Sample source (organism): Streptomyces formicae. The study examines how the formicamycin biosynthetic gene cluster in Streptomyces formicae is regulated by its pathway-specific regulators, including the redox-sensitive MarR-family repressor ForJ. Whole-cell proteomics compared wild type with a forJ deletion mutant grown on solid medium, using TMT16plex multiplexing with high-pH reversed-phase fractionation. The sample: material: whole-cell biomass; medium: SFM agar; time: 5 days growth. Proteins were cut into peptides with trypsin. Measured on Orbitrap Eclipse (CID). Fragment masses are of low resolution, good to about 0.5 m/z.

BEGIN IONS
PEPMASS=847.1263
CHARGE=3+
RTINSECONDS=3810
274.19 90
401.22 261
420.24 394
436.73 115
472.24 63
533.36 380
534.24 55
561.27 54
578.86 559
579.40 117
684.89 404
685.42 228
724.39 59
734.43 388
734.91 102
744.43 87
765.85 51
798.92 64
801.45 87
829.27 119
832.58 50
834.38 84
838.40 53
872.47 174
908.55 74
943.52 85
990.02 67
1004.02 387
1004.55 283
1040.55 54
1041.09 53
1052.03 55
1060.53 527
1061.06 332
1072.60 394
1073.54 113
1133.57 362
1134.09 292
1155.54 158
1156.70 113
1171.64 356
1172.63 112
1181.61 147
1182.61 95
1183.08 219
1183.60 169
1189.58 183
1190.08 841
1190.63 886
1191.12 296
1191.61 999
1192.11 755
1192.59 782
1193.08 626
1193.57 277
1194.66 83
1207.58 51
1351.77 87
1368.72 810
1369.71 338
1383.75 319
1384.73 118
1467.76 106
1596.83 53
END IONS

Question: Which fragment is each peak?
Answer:
m/z 274.19: y2
m/z 401.22: b5^2+
m/z 420.24: b1
m/z 436.73: b6^2+
m/z 472.24: b7^2+
m/z 533.36: b2
m/z 534.24: b2 13C
m/z 561.27: y5
m/z 578.86: y7^2+
m/z 684.89: y9^2+
m/z 724.39: y6
m/z 734.43: y10^2+
m/z 744.43: b4
m/z 798.92: y11^2+
m/z 801.45: b5
m/z 834.38: y12^2+
m/z 872.47: b6
m/z 908.55: b12^2+
m/z 943.52: b7
m/z 990.02: b13^2+
m/z 1004.02: y16^2+
m/z 1040.55: b14^2+
m/z 1060.53: y17^2+
m/z 1072.60: b8
m/z 1073.54: b8 13C
m/z 1133.57: b16^2+
m/z 1156.70: y7
m/z 1171.64: b9
m/z 1172.63: b9 13C
m/z 1183.08: b17^2+
m/z 1351.77: y9-NH3
m/z 1368.72: y9
m/z 1369.71: y9 13C
m/z 1383.75: b11
m/z 1384.73: b11 13C
m/z 1467.76: y10
m/z 1596.83: y11

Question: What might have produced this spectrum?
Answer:
1) (+304.21)-DLPNGAAEVPDK(+304.21)YTGEVR | high

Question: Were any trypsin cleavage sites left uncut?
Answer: missed=1; after K12.

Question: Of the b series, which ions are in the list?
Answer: b1, b2, b4, b5, b6, b7, b8, b9, b11, b12, b13, b14, b16 and b17.

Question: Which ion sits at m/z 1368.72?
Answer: What appears at m/z 1368.72 is y9, namely the last 9 residues (PDKYTGEVR), charge 1+.